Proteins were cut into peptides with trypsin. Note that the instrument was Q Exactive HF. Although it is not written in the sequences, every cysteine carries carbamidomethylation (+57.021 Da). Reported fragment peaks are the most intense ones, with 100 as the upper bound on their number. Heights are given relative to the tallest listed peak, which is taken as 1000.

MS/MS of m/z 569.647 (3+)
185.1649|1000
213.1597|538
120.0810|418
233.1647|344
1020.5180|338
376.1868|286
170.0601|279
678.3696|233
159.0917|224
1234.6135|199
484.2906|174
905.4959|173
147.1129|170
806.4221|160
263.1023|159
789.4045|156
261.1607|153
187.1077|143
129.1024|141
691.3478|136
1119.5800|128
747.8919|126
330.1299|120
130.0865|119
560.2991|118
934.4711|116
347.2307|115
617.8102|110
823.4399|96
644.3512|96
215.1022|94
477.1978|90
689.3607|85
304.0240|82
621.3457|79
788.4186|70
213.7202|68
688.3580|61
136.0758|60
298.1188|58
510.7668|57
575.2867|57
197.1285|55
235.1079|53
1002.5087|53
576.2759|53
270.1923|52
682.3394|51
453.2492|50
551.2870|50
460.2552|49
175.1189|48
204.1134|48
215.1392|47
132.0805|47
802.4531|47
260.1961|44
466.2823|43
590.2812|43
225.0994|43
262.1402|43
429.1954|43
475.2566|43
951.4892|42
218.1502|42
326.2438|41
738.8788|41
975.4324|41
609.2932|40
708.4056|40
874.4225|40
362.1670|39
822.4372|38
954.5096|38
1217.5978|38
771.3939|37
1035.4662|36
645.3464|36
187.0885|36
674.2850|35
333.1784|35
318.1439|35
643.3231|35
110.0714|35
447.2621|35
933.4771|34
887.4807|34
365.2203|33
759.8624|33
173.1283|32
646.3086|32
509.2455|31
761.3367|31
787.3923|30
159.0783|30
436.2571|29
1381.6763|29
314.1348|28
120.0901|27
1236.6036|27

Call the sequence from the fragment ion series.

Precursor neutral mass is 1705.919 Da (m/z 569.647, charge state 3+).

y series read C-terminus first; origin at water plus a proton (19.018):
y1 147.1129: +128.0951 = K
y2 260.1961: +113.0832 = L/I
y3 347.2307: +87.0346 = S
y4 484.2906: +137.0599 = H
y5 621.3457: +137.0551 = H
y6 678.3696: +57.0239 = G
y7 806.4221: +128.0525 = Q
y8 905.4959: +99.0738 = V
y9 1020.5180: +115.0221 = D
y10 1119.5800: +99.0620 = V
y11 1234.6135: +115.0335 = D
y12 1381.6763: +147.0628 = F
Remaining mass between the last y ion and MH+: 325.25 = residues not identified by this step

b ions in order from the N-terminus, measured from a proton (1.007):
b2 213.1597: +212.1524 = a gap (could be L/I + V, in either order)
b3 326.2438: +113.0841 = L/I

The steps fix (212.1524 Da)LFDVDVQGHHSLK, where a mass stands for residues that they leave open. I and L are not distinguished.

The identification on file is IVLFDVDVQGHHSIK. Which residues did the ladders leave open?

- IV: calculated 212.152, observed 212.1524
The peptide's calculated mass is 1705.915 Da.

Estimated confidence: 99%
Peak assignments:
a2 185.1649
b2 213.1597
Imm-F 120.0810
int LF-CO 233.1647
y9 1020.5180
int LFD 376.1868
y6 678.3696
y11 1234.6135
y4 484.2906
y8 905.4959
y1 147.1129
y7 806.4221
int FD 263.1023
y7-NH3 789.4045
int LF 261.1607
int DV-CO 187.1077
y1-H2O 129.1024
y12 2+ 691.3478
y10 1119.5800
y13 2+ 747.8919
int DVD 330.1299
y1-NH3 130.0865
y10 2+ 560.2991
y3 347.2307
y11 2+ 617.8102
int DV 215.1022
int FDVD 477.1978
y5 621.3457
y7-H2O 788.4186
y9 2+ 510.7668
int FD-CO 235.1079
y9-H2O 1002.5087
y12-H2O 2+ 682.3394
y8 2+ 453.2492
y10-H2O 2+ 551.2870
y2 260.1961
y4-H2O 466.2823
int HS 225.0994
int DVDV 429.1954
int VLFD 475.2566
b3 326.2438
y13-H2O 2+ 738.8788
y11-NH3 2+ 609.2932
y11-NH3 1217.5978
Imm-H 110.0714
y8-H2O 887.4807
y12 1381.6763